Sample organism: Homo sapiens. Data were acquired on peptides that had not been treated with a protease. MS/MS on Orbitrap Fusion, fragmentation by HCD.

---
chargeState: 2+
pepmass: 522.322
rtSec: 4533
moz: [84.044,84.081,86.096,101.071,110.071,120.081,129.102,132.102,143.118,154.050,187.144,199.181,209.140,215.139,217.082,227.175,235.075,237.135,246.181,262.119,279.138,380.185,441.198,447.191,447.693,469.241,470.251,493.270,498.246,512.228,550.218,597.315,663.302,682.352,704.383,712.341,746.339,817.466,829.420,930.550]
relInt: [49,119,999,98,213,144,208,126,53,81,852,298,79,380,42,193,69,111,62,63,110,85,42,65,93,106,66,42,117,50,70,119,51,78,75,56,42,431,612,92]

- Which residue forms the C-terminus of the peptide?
  V = valine.

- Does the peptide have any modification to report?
  Negative.

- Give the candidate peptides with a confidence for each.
  ILLDETLKV [99%]

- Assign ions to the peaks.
  86.096,imm L/I
817.466,y7
199.181,a2
227.175,b2
84.081,imm K-NH3
930.550,y8
704.383,y6
246.181,y2
84.044,imm E-H2O

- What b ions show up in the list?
  b2.

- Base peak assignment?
  m/z 86.096 is assigned as imm L/I, that is, the immonium ion of leucine or isoleucine.

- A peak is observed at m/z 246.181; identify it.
  m/z 246.181 is assigned as y2, that is, the last 2 residues (KV), charge 1+.

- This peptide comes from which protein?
  Protein Niban 1 (NIBAN1, Q9BZQ8), residues 548 to 556.